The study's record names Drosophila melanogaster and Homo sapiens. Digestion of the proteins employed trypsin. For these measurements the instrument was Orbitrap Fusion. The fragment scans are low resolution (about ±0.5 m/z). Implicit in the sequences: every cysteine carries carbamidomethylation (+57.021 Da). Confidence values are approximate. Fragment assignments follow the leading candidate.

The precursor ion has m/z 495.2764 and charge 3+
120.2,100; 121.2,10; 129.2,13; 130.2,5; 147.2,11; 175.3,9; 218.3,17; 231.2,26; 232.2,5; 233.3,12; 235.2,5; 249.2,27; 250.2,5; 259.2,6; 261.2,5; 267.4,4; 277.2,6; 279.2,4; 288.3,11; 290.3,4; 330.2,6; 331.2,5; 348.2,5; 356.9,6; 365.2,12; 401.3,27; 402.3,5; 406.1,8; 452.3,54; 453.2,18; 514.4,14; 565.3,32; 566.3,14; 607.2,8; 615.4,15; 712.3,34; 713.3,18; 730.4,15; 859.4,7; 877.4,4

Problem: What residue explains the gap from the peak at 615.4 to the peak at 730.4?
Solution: gap=115.0; residue=aspartate (D); residue mass=115.0

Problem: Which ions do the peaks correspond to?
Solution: 120.2: F immonium; 175.3: y1; 288.3: y2; 356.9: y6-H2O++; 401.3: y3; 402.3: y3 isotope; 514.4: y4; 607.2: b5; 615.4: y5; 730.4: y6; 877.4: y7

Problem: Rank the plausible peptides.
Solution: {"SKDYIFDTLILR": 0.99}

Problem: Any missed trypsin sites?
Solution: Cleavage was missed after K2, for a total of 1.

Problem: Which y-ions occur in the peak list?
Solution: y1, y2, y3, y4, y5, y6 and y7.

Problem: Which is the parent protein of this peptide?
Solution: Exosome complex component 10 homolog (Rrp6, Q9VFF3, Drosophila melanogaster), residues 318 to 329.

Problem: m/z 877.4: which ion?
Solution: m/z 877.4: y7, the last 7 residues (FDTLILR), charge 1+.